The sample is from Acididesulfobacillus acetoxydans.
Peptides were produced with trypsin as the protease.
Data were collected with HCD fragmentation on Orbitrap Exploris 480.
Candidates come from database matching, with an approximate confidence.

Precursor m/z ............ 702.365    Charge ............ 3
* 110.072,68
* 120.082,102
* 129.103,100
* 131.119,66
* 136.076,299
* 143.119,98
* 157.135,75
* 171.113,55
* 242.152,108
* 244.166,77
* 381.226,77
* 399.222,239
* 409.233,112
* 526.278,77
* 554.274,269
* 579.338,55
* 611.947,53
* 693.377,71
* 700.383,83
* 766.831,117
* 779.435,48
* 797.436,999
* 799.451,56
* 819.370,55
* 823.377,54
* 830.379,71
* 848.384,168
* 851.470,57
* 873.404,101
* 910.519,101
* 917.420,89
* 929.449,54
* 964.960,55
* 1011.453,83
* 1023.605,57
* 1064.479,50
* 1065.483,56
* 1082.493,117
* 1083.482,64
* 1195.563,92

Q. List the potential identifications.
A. LQDETGGFYALIPTAFHPK
Estimated confidence: almost certain

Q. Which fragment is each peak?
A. y7 = 797.44 | Y immonium = 136.08 | internal PTAFH = 554.27 | y7(2+) = 399.22 | b8 = 848.38 | b10 = 1082.49 | b2 = 242.15 | F immonium = 120.08 | y8 = 910.52 | y1-H2O = 129.10 | b11 = 1195.56 | y6 = 700.38 | b9 = 1011.45 | y2 = 244.17 | y3 = 381.23 | b8-H2O = 830.38 | H immonium = 110.07 | y9 = 1023.61 | b10-H2O iso1 = 1065.48 | b10-H2O = 1064.48

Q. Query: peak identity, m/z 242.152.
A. You are looking at b2 at m/z 242.152, which corresponds to the first 2 residues (LQ), charge 1+.

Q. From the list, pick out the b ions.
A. b2, b8, b9, b10 and b11.

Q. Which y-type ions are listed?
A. y2, y3, y6, y7, y8 and y9.

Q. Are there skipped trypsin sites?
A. Missed cleavages: none.